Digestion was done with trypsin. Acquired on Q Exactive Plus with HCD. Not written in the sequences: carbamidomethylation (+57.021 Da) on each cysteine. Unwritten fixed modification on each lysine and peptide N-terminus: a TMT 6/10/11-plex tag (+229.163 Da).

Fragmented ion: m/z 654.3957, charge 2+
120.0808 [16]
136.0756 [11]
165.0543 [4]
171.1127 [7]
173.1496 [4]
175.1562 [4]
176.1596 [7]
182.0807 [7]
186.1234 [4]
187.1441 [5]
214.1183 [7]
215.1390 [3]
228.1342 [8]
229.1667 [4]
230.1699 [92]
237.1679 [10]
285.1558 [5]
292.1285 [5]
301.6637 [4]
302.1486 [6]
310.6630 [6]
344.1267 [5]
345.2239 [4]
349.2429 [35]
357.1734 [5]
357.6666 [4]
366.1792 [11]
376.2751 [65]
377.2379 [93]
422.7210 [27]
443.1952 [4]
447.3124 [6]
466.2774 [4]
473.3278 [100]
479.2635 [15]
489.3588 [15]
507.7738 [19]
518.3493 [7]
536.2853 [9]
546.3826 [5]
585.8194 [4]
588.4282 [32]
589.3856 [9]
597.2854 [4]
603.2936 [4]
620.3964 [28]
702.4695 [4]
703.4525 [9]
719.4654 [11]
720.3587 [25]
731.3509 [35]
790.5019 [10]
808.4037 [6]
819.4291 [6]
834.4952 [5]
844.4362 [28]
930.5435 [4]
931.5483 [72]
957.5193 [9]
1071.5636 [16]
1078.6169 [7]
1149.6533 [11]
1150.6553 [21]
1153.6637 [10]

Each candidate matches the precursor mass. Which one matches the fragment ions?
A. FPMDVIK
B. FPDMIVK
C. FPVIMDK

Answer: A (FPMDVIK).

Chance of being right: 99%
Interpreted peaks: 376.2751 is y1 | 489.3588 is y2 | 588.4282 is y3 | 703.4525 is y4 | 834.4952 is y5 | 931.5483 is y6 | 466.2774 is y6^2 | 377.2379 is b1 | 720.3587 is b4 | 819.4291 is b5 | 349.2429 is a1 | 344.1267 is int. PMD | 443.1952 is int. PMDV | 120.0808 is immonium F | 230.1699 is cleaved tag
Probable co-eluting peptide: DSNGQLLGGVAVFPK/3 at m/z 654.05, with 473.3278 is y2 | 603.2936 is b4 | 620.3964 is y3 | 719.4654 is y4 | 731.3509 is b5 | 790.5019 is y5 | 844.4362 is b6 | 957.5193 is b7 | 1071.5636 is b9